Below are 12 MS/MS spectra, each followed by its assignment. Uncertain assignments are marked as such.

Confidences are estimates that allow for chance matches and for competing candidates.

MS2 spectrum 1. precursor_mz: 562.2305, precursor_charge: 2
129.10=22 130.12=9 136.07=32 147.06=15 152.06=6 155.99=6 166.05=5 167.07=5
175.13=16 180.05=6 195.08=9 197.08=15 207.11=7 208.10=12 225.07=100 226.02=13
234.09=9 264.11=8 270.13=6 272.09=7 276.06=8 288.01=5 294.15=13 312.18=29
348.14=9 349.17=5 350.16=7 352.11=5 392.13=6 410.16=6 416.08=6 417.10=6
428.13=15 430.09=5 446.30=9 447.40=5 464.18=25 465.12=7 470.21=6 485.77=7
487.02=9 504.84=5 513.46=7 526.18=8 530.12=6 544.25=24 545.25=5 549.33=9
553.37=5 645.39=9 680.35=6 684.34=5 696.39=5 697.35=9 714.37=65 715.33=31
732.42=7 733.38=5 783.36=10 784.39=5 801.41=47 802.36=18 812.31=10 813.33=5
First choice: SHSPSGS[Phospho]QTR - likely, 70%; or SHSPSGSQT[Phospho]R - unlikely, 15%; or SHSPS[Phospho]GSQTR - unlikely, 10%
The site of the modification is ambiguous.
Fragment annotation (first sequence):
175.13 → y1
197.08 → a2
207.11 → b2-H2O
208.10 → b2-NH3
225.07 → b2
276.06 → y2
294.15 → b3-H2O
312.18 → b3
714.37 → y7-H3PO4
715.33 → y6
801.41 → y8-H3PO4
802.36 → y8-H3PO4 13C
812.31 → y7
813.33 → y7 13C

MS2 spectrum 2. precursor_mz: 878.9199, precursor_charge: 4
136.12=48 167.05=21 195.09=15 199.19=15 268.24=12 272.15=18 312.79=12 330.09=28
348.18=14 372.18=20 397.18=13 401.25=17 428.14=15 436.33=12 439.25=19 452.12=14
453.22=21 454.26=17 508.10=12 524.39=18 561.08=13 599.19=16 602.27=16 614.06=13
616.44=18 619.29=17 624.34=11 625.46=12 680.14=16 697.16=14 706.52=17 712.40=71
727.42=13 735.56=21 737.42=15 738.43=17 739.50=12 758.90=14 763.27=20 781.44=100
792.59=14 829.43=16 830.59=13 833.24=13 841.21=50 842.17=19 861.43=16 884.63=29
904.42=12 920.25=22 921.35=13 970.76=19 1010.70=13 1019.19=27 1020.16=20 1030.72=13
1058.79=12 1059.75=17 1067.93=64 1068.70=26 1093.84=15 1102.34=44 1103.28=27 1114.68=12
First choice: TPSPPEEPS[Phospho]PLPS[Phospho]PTASPNHTLAPASPAPVRPR - possible, 55%; or TPS[Phospho]PPEEPSPLPS[Phospho]PTASPNHTLAPASPAPVRPR - unlikely, 25%
The site of the modification is ambiguous.
Fragment annotation (first sequence):
199.19 → b2
272.15 → y2
312.79 → y5++
428.14 → y3
524.39 → y10++
616.44 → y12++
624.34 → y5
735.56 → y14++ or y21+++
738.43 → b7
792.59 → y7 or y15++
841.21 → y16++
884.63 → y17++
904.42 → b9-H3PO4
920.25 → y18++
970.76 → y19++
1019.19 → y20++
1102.34 → y22-H3PO4++ or y21++

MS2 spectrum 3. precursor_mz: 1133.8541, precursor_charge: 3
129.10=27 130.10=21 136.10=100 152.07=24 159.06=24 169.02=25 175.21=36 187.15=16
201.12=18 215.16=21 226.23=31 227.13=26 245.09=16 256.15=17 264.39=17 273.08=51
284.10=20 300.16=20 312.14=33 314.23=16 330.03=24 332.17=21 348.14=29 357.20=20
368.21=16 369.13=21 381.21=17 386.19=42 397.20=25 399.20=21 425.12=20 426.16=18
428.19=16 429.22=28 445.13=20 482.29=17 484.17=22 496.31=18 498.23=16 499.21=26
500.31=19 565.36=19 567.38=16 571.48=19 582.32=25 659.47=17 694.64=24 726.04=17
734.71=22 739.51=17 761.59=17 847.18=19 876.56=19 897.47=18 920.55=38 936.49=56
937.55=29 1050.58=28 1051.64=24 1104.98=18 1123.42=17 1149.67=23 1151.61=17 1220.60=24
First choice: none found

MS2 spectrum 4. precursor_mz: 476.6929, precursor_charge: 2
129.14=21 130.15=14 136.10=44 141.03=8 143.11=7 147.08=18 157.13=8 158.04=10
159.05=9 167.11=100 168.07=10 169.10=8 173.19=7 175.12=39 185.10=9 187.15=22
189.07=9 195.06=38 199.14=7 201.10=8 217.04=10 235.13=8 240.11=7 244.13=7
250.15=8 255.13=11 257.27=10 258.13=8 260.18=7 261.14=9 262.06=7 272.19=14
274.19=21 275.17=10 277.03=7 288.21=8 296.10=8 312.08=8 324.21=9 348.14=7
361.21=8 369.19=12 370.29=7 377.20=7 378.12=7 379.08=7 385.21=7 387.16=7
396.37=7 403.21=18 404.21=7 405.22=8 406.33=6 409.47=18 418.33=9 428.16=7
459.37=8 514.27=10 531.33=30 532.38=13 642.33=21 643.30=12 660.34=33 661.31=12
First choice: ESGET[Phospho]PPR - confident, 99%
Fragment annotation:
157.13 → y1-H2O
175.12 → y1
189.07 → a2
199.14 → b2-H2O
217.04 → b2
255.13 → y2-NH3
272.19 → y2
274.19 → b3
369.19 → y3
385.21 → b4-H2O
403.21 → b4
404.21 → b4 13C

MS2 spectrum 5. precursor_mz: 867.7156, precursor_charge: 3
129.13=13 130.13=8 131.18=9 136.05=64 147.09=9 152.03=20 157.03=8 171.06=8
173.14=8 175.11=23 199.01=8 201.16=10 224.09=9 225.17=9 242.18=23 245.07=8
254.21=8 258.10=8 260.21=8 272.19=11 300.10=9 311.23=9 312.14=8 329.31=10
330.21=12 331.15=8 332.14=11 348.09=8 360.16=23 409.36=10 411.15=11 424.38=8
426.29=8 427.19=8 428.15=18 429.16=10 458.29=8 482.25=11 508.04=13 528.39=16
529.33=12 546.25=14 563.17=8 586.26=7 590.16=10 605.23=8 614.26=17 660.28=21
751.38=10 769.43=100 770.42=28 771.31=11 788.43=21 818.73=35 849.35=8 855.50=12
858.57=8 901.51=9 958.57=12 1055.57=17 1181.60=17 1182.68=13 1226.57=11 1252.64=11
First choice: unknown

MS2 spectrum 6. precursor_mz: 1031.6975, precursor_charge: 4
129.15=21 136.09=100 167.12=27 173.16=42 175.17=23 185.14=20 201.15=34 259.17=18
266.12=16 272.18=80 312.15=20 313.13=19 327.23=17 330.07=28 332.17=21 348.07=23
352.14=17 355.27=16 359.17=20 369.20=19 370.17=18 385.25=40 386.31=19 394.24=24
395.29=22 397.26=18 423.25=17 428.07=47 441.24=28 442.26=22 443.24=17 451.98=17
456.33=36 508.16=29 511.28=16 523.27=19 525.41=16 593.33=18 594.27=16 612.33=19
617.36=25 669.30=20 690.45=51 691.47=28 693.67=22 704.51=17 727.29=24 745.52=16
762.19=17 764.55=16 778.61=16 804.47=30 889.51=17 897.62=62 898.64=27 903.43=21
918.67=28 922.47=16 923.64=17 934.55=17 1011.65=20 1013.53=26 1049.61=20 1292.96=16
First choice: unknown

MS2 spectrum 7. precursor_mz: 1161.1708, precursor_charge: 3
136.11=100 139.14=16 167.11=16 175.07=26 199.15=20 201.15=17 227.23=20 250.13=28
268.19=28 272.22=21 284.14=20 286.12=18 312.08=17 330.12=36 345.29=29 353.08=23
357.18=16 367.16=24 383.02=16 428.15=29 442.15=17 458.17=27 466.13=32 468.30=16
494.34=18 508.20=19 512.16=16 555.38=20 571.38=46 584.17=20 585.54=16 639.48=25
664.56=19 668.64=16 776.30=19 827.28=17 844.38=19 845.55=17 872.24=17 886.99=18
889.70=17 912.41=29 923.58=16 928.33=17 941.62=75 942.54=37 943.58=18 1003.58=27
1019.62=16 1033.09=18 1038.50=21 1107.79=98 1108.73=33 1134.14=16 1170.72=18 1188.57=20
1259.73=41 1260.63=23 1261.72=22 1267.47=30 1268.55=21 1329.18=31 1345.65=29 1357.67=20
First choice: unassigned

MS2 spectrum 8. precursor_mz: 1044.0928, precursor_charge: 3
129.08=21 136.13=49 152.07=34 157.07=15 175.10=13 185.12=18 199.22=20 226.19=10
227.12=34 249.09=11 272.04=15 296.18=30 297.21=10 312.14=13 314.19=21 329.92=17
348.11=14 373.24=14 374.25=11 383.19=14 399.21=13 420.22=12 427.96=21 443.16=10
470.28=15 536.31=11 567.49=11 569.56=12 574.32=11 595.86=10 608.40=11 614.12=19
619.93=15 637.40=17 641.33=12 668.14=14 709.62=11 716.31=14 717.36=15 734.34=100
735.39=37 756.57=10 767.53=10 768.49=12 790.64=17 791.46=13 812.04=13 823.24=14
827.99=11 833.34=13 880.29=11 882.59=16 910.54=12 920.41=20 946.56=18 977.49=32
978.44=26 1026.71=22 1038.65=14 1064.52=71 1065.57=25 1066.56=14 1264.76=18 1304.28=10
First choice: unassigned

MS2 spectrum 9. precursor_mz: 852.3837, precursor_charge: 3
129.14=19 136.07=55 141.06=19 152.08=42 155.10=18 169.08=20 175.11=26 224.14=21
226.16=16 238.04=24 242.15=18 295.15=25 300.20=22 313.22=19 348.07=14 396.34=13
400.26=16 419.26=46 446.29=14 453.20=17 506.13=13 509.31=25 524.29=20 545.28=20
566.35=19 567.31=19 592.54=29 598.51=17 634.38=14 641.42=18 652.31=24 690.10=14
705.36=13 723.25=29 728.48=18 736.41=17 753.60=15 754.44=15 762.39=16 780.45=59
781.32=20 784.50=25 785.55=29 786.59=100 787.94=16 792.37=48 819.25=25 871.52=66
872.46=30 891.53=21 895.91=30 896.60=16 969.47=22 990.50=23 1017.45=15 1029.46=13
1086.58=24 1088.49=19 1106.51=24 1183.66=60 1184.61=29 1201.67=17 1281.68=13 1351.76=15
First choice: EEHGAQAGPASAPAPGSAPTQGS[Phospho]PFR - probable, 95%
Fragment annotation:
175.11 → y1
419.26 → y3
453.20 → b4
524.29 → b5
545.28 → y5-H3PO4
634.38 → b6-H2O
641.42 → y12++
652.31 → b6
705.36 → b7-H2O
723.25 → b7
762.39 → b8-H2O
780.45 → b8
781.32 → b8 13C
871.52 → y8-H3PO4
969.47 → y8
1017.45 → b11-H2O
1029.46 → y10-H3PO4
1086.58 → y11-H3PO4
1088.49 → b12-H2O
1106.51 → b12
1183.66 → y12-H3PO4
1281.68 → y12

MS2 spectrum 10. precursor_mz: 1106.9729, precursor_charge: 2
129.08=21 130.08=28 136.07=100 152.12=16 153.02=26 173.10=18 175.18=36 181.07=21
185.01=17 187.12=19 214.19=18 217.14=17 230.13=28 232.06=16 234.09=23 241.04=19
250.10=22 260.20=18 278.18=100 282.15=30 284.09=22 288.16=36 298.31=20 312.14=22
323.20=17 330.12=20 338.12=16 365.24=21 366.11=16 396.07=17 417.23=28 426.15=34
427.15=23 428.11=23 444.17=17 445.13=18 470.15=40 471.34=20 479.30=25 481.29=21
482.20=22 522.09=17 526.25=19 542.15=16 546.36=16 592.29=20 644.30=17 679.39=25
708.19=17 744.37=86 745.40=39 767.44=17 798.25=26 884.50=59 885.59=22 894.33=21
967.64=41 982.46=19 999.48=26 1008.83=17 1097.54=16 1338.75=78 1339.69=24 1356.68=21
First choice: T[Phospho]PPSNLSPIEDAS[Phospho]PTEELR - possible, 60%; or TPPSNLS[Phospho]PIEDAS[Phospho]PTEELR - unlikely, 30%; or TPPS[Phospho]NLSPIEDAS[Phospho]PTEELR - unlikely, 5%
The site of the modification is ambiguous.
Fragment annotation (first sequence):
175.18 → y1
181.07 → b2-H3PO4
278.18 → b3-H3PO4
288.16 → y2
365.24 → b4-H3PO4
417.23 → y3
445.13 → b4-H2O
479.30 → b5-H3PO4
546.36 → y4
592.29 → b6-H3PO4
679.39 → b7-H3PO4
744.37 → y6
745.40 → y6 13C
884.50 → y8-H3PO4
885.59 → y8-H3PO4 13C
894.33 → y7-NH3
967.64 → y18-H3PO4++
982.46 → y8
999.48 → y9-H3PO4
1097.54 → y9
1338.75 → y12-H3PO4

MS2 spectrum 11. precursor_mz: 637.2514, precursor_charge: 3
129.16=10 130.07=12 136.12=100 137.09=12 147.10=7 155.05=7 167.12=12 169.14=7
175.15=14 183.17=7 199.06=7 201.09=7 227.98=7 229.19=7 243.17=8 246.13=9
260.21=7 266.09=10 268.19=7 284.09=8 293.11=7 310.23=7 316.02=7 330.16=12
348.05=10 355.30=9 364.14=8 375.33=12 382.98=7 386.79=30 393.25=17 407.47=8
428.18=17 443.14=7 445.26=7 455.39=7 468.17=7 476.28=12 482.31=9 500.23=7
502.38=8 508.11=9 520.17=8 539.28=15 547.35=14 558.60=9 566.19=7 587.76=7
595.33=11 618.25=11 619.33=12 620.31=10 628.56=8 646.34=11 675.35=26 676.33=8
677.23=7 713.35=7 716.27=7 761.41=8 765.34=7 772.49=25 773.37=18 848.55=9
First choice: S[Phospho]PVFSFS[Phospho]PEPGAGDEAR - likely, 75%; or S[Phospho]PVFS[Phospho]FSPEPGAGDEAR - unlikely, 15%; or SPVFS[Phospho]FS[Phospho]PEPGAGDEAR - unlikely, 10%
The site of the modification is ambiguous.
Fragment annotation (first sequence):
167.12 → b2-H3PO4
175.15 → y1
229.19 → y2-NH3
246.13 → y2
266.09 → b3-H3PO4
364.14 → b3
375.33 → y3
386.79 → y8++
547.35 → y5
618.25 → y6 or b10++
675.35 → y7
676.33 → y7 13C
772.49 → y8

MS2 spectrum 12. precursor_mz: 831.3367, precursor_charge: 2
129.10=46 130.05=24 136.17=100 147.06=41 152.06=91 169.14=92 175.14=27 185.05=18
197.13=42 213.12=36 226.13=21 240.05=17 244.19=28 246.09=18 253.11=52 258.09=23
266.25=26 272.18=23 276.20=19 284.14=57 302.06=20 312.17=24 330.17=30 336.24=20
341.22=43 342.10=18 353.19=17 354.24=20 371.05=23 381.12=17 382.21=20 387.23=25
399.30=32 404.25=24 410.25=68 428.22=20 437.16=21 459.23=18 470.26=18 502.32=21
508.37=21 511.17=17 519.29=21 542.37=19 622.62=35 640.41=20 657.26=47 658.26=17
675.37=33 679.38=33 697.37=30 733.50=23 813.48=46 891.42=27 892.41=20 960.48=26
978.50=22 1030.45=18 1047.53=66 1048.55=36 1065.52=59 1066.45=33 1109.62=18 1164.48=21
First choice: unknown

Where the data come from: The sample under study is from Mus musculus. Instrument | Orbitrap Fusion Lumos. MS2 resolution: low (0.5 m/z tolerance).